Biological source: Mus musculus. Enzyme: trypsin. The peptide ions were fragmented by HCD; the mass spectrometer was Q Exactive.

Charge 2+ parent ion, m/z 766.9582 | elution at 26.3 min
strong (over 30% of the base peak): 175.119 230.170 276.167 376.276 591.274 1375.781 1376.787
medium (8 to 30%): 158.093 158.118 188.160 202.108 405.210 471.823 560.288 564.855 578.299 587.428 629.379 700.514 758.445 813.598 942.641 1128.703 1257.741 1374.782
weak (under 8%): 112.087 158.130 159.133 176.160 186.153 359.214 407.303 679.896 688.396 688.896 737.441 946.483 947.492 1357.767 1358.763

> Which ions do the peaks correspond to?
175.119: y1+
276.167: y2+
405.210: y3+
591.274: y5+
946.483: y8+
587.428: b1+
700.514: b2+
813.598: b3+
942.641: b4+
471.823: b4++
1128.703: b6+
564.855: b6++
1257.741: b7+
629.379: b7++
679.896: b8++
158.093: y1-NH3+
758.445: precursor-NH3++
112.087: imm. R-NH3
230.170: cleaved tag
947.492: y8+ isotope

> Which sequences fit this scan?
[+229.1629]-K[+229.1629]LLEGEETR
Confidence in the match: firm, 99%
Alternative assignments: none

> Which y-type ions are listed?
y1, y2, y3, y5 and y8.

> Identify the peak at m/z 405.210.
For m/z 405.210, the assignment is y3+: the last 3 residues (ETR), charge 1+.